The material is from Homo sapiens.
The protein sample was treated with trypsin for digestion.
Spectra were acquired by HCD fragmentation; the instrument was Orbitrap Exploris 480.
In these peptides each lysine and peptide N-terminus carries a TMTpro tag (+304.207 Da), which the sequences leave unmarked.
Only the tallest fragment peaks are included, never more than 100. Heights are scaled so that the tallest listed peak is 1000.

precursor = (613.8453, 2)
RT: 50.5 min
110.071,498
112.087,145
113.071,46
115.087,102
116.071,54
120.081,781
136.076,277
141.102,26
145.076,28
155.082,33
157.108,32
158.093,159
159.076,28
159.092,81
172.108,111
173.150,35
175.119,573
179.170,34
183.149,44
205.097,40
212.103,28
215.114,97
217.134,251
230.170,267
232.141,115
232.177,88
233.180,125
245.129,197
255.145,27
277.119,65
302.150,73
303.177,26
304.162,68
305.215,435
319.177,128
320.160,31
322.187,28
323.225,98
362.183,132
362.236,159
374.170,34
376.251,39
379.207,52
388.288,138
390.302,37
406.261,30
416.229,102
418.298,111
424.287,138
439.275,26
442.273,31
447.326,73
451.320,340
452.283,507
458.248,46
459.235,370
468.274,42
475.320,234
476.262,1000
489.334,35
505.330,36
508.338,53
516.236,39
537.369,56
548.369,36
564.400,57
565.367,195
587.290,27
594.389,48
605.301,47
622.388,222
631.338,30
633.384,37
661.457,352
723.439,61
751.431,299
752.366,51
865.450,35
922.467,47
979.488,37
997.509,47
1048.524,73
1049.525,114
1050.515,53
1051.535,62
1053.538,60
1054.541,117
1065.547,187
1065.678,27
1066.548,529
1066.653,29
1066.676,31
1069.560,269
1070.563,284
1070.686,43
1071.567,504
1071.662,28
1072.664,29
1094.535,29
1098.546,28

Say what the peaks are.
y1 175.119, y2 232.141, y3 379.207, y4 476.262, y5 605.301, y6 752.366, y7 865.450, b1 362.236, b2 475.320, b3 622.388, b4 751.431, y1-H2O 157.108, y1-NH3 158.093, y2-NH3 215.114, y3-NH3 362.183, y4-H2O 458.248, y4-NH3 459.235, y5-H2O 587.290, a2 447.326, a3 594.389, a4 723.439, int(PFG) 302.150, int(FEP) 374.170, R-NH3 immonium 112.087, F immonium 120.081, cleaved tag 305.215

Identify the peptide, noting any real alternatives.
GIFEPFGR
Chance of being right: 99%

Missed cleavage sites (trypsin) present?
The peptide contains none.

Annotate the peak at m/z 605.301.
The signal at m/z 605.301 is annotated y5: the last 5 residues (EPFGR), charge 1+.

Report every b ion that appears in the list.
b1, b2, b3 and b4.